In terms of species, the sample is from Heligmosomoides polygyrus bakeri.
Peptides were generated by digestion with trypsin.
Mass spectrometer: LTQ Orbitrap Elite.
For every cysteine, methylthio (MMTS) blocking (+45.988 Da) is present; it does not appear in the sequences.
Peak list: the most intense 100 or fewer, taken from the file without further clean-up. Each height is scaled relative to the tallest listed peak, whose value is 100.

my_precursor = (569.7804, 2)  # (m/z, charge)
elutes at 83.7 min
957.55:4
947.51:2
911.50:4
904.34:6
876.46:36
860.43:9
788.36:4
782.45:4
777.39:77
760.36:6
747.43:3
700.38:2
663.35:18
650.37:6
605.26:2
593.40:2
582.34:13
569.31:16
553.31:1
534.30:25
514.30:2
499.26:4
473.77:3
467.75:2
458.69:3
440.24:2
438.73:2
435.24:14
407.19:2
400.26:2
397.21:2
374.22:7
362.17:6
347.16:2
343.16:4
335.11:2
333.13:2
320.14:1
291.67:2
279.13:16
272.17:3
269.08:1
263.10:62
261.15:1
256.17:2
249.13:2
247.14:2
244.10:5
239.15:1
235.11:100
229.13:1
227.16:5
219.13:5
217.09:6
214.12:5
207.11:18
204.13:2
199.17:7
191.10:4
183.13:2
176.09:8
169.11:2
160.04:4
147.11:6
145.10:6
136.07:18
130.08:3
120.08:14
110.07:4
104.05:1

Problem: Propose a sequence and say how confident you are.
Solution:
1. DFVNEVRPY, very high

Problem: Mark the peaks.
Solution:
mz,ion
279.13,y2
435.24,y3
534.30,y4
663.35,y5
777.39,y6
876.46,y7
438.73,y7²⁺
263.10,b2
362.17,b3
605.26,b5
860.43,b7
760.36,y6-NH3
235.11,a2
214.12,int(VN)
343.16,int(VNE)
499.26,int(NEVR)
120.08,imm F
136.07,imm Y

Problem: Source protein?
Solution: glutathione transferase (HPBE_LOCUS10559, A0A183FRS1), residues 97 to 105.

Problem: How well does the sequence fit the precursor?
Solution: The computed m/z is 569.7800; the error is therefore +0.7 ppm.

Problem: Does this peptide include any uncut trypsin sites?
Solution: There are none.

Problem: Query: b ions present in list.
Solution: b2, b3, b5 and b7.